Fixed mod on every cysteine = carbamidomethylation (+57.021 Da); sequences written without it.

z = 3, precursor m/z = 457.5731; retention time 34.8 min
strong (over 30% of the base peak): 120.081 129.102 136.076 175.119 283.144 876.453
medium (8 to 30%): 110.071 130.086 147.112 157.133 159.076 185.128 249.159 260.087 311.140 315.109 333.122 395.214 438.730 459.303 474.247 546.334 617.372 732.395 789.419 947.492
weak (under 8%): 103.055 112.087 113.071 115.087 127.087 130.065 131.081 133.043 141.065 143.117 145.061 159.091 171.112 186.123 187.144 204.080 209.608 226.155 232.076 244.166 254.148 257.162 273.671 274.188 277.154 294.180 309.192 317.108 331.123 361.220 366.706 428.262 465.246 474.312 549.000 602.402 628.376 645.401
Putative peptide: FYIASGDASGKVR (99%)
PTMs: none
Chemical formula: C61H95N17O19
Precursor mass error: -1.1 ppm
Matched intensity: 77%
From protein: Actin-interacting protein 1 (DPMN_067176, A0A9D4BL51)
Taxon: Dreissena polymorpha
Neutral mass: 1369.697 Da
Marked peaks: F immonium at 120.081, Y immonium at 136.076, a2 at 283.144, y9 at 876.453, y1 at 175.119, y6 at 617.372, y10 at 947.492, y9 2+ at 438.730, y5 at 546.334, IA-CO internal at 157.133, y8 at 789.419, b2 at 311.140, IA internal at 185.128, y10 2+ at 474.247, y4 at 459.303, YI-CO internal at 249.159, SGD internal at 260.087, y8 2+ at 395.214, AS internal at 159.076, y7 at 732.395, y7 2+ at 366.706, YI internal at 277.154, y2 at 274.188, AS-CO internal at 131.081, GK internal at 186.123, y6 2+ at 309.192, y5 2+ at 273.671, ASGD internal at 331.123, SG internal at 145.061, R-NH3 immonium at 112.087, AS-H2O internal at 141.065, y10-H2O 2+ at 465.246, y2-NH3 at 257.162

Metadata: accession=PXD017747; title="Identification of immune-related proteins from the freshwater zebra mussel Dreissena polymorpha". Sample: Dreissena polymorpha. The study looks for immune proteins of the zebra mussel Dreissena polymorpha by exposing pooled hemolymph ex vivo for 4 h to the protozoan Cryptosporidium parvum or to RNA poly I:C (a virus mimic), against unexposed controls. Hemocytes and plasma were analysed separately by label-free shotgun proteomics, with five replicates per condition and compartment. Proteins were subjected to digestion with trypsin. Acquisition instrument: Q Exactive HF.